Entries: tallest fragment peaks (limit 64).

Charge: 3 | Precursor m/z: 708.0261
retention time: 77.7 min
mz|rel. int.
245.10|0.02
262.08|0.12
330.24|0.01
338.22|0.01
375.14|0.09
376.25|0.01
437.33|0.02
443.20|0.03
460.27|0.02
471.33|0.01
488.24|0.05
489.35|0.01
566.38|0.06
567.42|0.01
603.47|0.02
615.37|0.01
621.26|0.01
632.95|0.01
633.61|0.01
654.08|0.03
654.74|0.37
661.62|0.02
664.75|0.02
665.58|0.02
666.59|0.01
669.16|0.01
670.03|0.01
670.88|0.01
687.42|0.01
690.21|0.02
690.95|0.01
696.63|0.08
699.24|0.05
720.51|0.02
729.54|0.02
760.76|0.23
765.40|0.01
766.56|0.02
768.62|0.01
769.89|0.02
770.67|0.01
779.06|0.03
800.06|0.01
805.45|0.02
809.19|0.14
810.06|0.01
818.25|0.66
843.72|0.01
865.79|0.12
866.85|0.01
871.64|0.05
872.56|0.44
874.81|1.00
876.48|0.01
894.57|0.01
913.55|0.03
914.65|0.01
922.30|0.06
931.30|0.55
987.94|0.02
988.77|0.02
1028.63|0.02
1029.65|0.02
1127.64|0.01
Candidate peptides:
1. FNIIDTPGHVDFTVEVYR (prob. 99%)
Molecular formula: C98H144N24O29
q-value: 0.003
Residues whose order the peaks leave open: F1-N2, T6-V10, E15-R18
Peak annotations:
ion	m/z
b2	262.08
b3	375.14
b3 iso1	376.25
b4	488.24
b4 iso1	489.35
y4	566.38
y4 iso1	567.42
y5	665.58
y5 iso1	666.59
y13²⁺	760.76
y6	766.56
b14²⁺	779.06
y14-H2O²⁺	809.19
y14²⁺	818.25
y15-H2O²⁺	865.79
y15²⁺	874.81
y7	913.55
y7 iso1	914.65
y16²⁺	931.30
y8	1028.63
y8 iso1	1029.65

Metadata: Sample details: organism: Lentimonas sp; material: cells; extract: soluble proteins, in-gel tryptic digest. Proteolysis: trypsin. Fragment spectra were generated by CID and measured on LTQ Orbitrap. Fragments were measured at unit resolution, so match them within 0.5 m/z.